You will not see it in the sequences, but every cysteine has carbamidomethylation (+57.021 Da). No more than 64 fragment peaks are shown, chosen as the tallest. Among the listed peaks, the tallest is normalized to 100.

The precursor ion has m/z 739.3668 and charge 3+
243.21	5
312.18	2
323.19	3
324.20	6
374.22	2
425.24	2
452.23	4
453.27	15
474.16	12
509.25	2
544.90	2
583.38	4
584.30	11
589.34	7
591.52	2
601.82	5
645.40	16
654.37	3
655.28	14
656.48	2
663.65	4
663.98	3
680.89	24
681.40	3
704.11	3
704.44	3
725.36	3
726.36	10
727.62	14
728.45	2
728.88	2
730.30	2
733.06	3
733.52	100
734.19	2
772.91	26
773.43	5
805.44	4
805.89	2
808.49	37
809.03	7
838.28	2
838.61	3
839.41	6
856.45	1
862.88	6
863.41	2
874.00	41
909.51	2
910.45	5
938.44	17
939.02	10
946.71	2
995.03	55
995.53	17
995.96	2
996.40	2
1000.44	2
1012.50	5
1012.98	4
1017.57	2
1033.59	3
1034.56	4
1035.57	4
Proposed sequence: QVLEMAALASNAANKDDAIDR, secure, 99%
Mods: none
Formula: C91H154N28O34S
Precursor error: -5.3 ppm
Bond coverage: 12 of 20
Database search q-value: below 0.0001
From protein: Plasma membrane ATPase (AB1Y20_014485, A0AB34IDV0)
Taxon: Prymnesium parvum
Precursor neutral mass: 2215.079 Da
Order taken from the database: Q1-V2, A7-L8, N11-A12, A13-K15, A18-R21
Peak assignments:
323.19,b3-H2O
324.20,b3-NH3
452.23,b4-H2O
453.27,b4-NH3
474.16,y4
584.30,b5-NH3
589.34,y5
601.82,y11++
645.40,y12++
654.37,b6-H2O
655.28,b6-NH3
656.48,b6-NH3 iso1
680.89,y13++
704.44,y6
725.36,b7-H2O
726.36,b7-NH3
733.52,precursor-H2O+++
772.91,y15++
808.49,y16++
839.41,b8-NH3
874.00,y17++
910.45,b9-NH3
938.44,y18++
995.03,y19++
1000.44,y9-NH3
1017.57,y9

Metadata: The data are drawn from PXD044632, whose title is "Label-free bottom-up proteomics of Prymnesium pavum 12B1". The sample derives from Prymnesium parvum. Conditions of this sample: strain: 12B1; material: lyophilized cell pellet; extract: tryptic peptides (urea/SDS lysate). Digested with trypsin. Peptides were fragmented with CID and the spectra were recorded on Orbitrap Fusion. Fragment masses are of low resolution, good to about 0.5 m/z.